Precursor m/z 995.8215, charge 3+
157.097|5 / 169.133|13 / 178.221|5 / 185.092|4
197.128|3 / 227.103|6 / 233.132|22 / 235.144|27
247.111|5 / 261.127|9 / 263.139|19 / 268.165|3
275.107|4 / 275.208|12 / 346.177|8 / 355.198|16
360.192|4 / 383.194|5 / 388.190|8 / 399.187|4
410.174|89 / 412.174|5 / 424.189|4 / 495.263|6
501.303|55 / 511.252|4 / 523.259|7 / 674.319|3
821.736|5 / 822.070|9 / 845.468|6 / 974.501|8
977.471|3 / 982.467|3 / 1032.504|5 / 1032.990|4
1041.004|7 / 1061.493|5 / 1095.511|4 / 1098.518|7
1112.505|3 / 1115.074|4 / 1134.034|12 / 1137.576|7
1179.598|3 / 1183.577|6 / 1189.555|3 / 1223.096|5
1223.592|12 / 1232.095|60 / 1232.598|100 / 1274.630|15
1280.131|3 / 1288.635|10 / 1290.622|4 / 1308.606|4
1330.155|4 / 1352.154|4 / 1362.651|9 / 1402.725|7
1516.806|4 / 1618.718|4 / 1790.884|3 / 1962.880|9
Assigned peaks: 169.133 [internal PV-28], 197.128 [internal PV], 227.103 [internal PE], 233.132 [internal M(+15.99)L-28], 235.144 [a2], 247.111 [internal VM(+15.99)], 261.127 [internal M(+15.99)L], 263.139 [b2], 268.165 [internal PVA], 275.208 [y2], 346.177 [b3-64], 355.198 [internal PEK], 360.192 [internal VM(+15.99)L], 383.194 [internal PVAD], 410.174 [b3], 495.263 [a4], 501.303 [y4], 511.252 [internal PVADQ], 523.259 [b4], 845.468 [y8], 974.501 [y9], 1032.504 [y17-17(2+)], 1041.004 [y17(2+)], 1098.518 [y18(2+)], 1134.034 [y19(2+)], 1137.576 [y10], 1183.577 [y20(2+)], 1223.096 [y21-18(2+)], 1223.592 [y21-17(2+)], 1232.095 [y21(2+)], 1232.598 [y21(2+)+i], 1274.630 [y11], 1280.131 [y22-17(2+)], 1288.635 [y22(2+)], 1402.725 [y12]
Best candidate: YVM(+15.99)LPVADQYNC(+57.02)IKHYEGSTVPEKK
Estimated probability: 99%
Modified residues: oxidation on M3 and carbamidomethylation on C12; Calculated monoisotopic mass: 2984.4412 Da; Bond coverage: 14 of 24; Neutral mass: 2984.443 Da; Residues whose order the peaks leave open: Y1-V2, Q9-I13, G18-V21, P22-E23

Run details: Derived from Macaca mulatta. For digestion, trypsin was used. The fragmentation method was HCD, and the measurements were made on Orbitrap Fusion Lumos.